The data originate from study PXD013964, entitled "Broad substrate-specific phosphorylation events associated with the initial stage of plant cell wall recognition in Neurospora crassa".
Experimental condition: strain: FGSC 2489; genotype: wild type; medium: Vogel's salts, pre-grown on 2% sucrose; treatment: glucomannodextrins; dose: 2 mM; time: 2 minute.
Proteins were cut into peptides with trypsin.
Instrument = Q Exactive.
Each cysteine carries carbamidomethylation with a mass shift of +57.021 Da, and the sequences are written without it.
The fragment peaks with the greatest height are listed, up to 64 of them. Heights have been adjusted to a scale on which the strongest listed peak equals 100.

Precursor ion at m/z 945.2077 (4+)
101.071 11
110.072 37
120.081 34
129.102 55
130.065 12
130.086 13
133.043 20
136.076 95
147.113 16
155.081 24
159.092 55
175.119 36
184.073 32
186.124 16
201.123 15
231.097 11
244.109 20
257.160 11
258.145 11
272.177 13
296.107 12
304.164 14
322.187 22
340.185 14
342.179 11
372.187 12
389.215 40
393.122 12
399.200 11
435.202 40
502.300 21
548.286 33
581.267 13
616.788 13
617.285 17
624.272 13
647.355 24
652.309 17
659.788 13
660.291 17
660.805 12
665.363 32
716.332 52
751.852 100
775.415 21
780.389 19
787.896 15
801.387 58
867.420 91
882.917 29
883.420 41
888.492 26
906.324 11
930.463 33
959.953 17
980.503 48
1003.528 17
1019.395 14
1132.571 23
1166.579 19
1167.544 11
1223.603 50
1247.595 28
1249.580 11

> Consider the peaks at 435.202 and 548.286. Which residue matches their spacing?
The match is leucine or isoleucine (L/I): gap 113.084, residue mass 113.084.

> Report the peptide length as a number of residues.
The peptide is 35 residues long.

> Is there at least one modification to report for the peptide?
Nope.

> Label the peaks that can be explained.
175.119: y1+ | 304.164: y2+ | 435.202: y3+ | 548.286: y4+ | 647.355: y5+ | 775.415: y6+ | 888.492: y7+ | 1003.528: y8+ | 1132.571: y9+ | 1247.595: y10+ | 930.463: y16++ | 322.187: b3+ | 581.267: b11++ | 616.788: b12++ | 652.309: b13++ | 716.332: b14++ | 751.852: b15++ | 801.387: b16++ | 882.917: b17++ | 959.953: b19++ | 155.081: internal PG | 231.097: internal ET | 342.179: internal PPF | 399.200: internal GPPF | 101.071: immonium Q | 110.072: immonium H | 120.081: immonium F | 136.076: immonium Y | 617.285: b12++ isotope | 883.420: b17++ isotope

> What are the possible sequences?
LAHGESAETQHAAQAVYPGPPFGTLDEDLQVLMER
Confidence: 99%

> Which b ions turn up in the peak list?
b3, b11, b12, b13, b14, b15, b16, b17 and b19.

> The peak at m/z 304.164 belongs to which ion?
mz=304.164; ion=y2+; description=the last 2 residues (ER), charge 1+

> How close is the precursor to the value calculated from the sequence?
Error -2.3 ppm vs. calculated m/z 945.2099.

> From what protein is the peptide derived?
Regulatory protein suaprga1 (NCU06086, Q7S486), residues 199 to 233.